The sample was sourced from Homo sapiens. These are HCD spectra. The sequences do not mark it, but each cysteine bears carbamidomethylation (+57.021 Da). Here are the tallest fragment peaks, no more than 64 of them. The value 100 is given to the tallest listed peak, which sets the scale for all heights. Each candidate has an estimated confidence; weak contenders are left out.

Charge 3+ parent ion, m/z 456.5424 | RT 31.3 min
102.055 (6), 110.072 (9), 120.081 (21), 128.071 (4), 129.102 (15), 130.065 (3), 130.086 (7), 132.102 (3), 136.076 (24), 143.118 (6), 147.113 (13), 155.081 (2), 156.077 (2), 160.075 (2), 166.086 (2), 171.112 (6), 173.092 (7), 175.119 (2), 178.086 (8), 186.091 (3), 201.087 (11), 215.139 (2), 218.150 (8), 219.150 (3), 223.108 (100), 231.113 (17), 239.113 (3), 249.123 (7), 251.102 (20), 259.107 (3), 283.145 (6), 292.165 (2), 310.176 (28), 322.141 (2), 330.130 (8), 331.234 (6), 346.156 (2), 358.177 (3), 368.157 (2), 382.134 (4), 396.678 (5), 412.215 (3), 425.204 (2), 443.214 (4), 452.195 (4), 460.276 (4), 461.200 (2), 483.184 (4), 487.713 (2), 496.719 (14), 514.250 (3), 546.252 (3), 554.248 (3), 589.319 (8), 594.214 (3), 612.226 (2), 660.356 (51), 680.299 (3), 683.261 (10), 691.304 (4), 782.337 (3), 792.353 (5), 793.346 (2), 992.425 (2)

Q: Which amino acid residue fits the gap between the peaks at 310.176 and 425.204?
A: The observed gap, 115.028, agrees with the residue mass of aspartate (D), 115.027.

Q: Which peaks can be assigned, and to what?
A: 147.113 (y1) | 310.176 (y2) | 425.204 (y3) | 554.248 (y4) | 691.304 (y5) | 346.156 (y5++) | 792.353 (y6) | 396.678 (y6++) | 461.200 (y7++) | 992.425 (y8) | 496.719 (y8++) | 546.252 (y9++) | 129.102 (y1-H2O) | 130.086 (y1-NH3) | 292.165 (y2-H2O) | 452.195 (y7-H2O++) | 487.713 (y8-H2O++) | 259.107 (b2-H2O) | 358.177 (b3-H2O) | 102.055 (a1) | 249.123 (a2) | 368.157 (internal ETH) | 382.134 (internal HED) | 483.184 (internal THED) | 110.072 (immonium H) | 120.081 (immonium F) | 136.076 (immonium Y)

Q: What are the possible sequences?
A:
1. EFVAETHEDYK | very strong, 99%

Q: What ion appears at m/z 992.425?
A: m/z 992.425 is assigned as y8, that is, the last 8 residues (AETHEDYK), charge 1+.